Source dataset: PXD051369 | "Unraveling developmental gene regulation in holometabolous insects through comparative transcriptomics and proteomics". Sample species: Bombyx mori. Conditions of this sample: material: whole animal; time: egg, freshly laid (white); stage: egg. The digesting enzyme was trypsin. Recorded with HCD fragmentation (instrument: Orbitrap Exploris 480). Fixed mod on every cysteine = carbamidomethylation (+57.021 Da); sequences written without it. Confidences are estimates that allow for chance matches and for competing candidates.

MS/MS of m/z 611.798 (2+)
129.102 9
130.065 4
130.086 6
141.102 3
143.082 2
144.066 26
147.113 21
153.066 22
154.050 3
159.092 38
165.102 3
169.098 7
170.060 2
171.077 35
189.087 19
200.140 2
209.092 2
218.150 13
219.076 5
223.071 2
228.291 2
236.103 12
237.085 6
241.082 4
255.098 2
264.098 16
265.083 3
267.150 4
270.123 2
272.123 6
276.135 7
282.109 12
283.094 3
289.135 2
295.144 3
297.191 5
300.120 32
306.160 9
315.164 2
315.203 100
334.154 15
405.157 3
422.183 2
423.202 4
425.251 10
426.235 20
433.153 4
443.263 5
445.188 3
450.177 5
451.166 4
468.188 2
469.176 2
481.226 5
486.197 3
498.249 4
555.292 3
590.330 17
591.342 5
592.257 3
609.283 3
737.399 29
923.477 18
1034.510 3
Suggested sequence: [+42.0106]-EQWFFQPAK
Confidence: highly likely
Formula: C60H79N13O15 | Share of listed intensity explained: 70% | Bonds covered: 7 of 8 | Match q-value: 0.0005 | Order not fixed by the main ion series: E1-Q2
Identified fragments:
129.102 9 y1-H2O
130.065 4 n/a
130.086 6 y1-NH3
141.102 3 internal PA-CO
143.082 2 n/a
144.066 26 a1
147.113 21 y1
153.066 22 n/a
154.050 3 n/a
159.092 38 imm W
165.102 3 n/a
169.098 7 internal PA
170.060 2 n/a
171.077 35 n/a
189.087 19 n/a
200.140 2 y2-H2O
209.092 2 n/a
218.150 13 y2
219.076 5 n/a
223.071 2 n/a
228.291 2 n/a
236.103 12 n/a
237.085 6 n/a
241.082 4 n/a
255.098 2 n/a
264.098 16 n/a
265.083 3 n/a
267.150 4 internal FF-CO
270.123 2 n/a
272.123 6 a2
276.135 7 internal FQ
282.109 12 b2-H2O
283.094 3 b2-NH3
289.135 2 n/a
295.144 3 internal FF
297.191 5 y3-H2O
300.120 32 b2
306.160 9 internal WF-CO
315.164 2 n/a
315.203 100 y3
334.154 15 internal WF
405.157 3 n/a
422.183 2 n/a
423.202 4 internal FFQ
425.251 10 y4-H2O
426.235 20 y4-NH3
433.153 4 n/a
443.263 5 y4
445.188 3 n/a
450.177 5 n/a
451.166 4 n/a
468.188 2 b3-H2O
469.176 2 b3-NH3
481.226 5 internal WFF
486.197 3 b3
498.249 4 n/a
555.292 3 n/a
590.330 17 y5
591.342 5 n/a
592.257 3 n/a
609.283 3 internal QWFF
737.399 29 y6
923.477 18 y7
1034.510 3 y8-NH3